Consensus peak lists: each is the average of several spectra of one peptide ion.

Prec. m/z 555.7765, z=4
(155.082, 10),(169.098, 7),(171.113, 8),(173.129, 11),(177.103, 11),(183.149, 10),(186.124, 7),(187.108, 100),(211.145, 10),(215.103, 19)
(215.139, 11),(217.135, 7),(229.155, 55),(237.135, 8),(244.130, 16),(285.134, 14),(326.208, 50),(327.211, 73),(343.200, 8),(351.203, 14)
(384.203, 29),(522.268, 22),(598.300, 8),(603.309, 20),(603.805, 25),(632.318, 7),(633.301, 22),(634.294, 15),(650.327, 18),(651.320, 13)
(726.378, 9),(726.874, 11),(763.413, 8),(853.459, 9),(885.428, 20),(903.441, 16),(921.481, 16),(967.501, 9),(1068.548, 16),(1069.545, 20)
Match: LGFTQHLMMGHNGQFGGFLK
How sure: possible, 60%
Peaks accounted for:
mz,ion
171.113,b(2)
853.459,y(8)
967.501,y(9)

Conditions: The specimen is from Escherichia coli. Dissociation method: HCD.